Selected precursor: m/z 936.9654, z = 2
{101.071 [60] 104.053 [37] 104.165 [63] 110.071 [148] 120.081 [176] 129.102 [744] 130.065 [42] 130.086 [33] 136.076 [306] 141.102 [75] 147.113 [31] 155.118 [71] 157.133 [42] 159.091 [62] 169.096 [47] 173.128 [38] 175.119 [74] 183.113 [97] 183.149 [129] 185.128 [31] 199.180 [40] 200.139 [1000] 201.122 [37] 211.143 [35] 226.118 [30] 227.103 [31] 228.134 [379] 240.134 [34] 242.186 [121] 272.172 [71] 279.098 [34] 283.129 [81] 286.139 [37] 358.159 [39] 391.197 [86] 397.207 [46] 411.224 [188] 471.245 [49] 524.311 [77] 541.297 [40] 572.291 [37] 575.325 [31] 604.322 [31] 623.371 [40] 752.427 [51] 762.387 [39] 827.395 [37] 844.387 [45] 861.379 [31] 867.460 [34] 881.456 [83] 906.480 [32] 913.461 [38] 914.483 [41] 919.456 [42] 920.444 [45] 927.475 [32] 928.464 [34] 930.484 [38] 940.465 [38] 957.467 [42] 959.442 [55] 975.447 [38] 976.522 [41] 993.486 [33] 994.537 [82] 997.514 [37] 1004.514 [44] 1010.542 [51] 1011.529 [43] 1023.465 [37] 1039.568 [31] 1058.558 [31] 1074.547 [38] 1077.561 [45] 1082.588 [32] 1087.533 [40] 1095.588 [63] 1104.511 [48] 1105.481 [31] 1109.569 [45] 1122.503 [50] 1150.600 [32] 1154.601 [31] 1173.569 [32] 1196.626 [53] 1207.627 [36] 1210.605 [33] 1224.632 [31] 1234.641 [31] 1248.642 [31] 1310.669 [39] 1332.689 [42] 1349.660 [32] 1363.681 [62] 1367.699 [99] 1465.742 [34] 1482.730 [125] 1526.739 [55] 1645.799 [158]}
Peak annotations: {"y2+ +YT": 283.13, "y3+ +K": 411.22, "y4+ +L": 524.31, "y5+ +V": 623.37, "y6+ +E": 752.43, "y7+ +E": 881.46, "y8+ +I": 994.54, "y9+ +T": 1095.59, "y10+ +T": 1196.63, "y11+ +N": 1310.67, "y12+ +G": 1367.70, "y13+ +D": 1482.73, "y14+ +Y": 1645.80, "b2+ +NI": 228.13, "b3+ +Y": 391.20, "y8-H2O+": 976.52, "b8-H2O+": 861.38, "b9-NH3+": 975.45, "a2+": 200.14, "parent-NH3++": 928.46, "LK internal": 242.19, "YD internal": 279.10, "EEV internal": 358.16, "IEEV internal": 471.25, "imm. Y": 136.08}
Ranked matches: {"NIYDGNTTIEEVLKYT": "secure"}
Modifications: none | Elemental formula: C83H129N19O30 | Calculated mass: 1871.9153 Da | Mass error: +0.5 ppm | Explained intensity: 44% | Cleavages seen: 13 of 15 | Taxon: Akkermansia muciniphila | Precursor neutral mass: 1871.916 Da | Residues whose order the peaks leave open: N1-I2, Y15-T16

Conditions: The analysed material came from Akkermansia muciniphila ATCC BAA-835. Sample conditions: strain: MucT (ATCC BAA-835); material: cells; medium: basal medium; treatment: vehicle control; time: 21 h. Enzyme: trypsin. Fragmentation was carried out by HCD, with Orbitrap Exploris 480 as the instrument.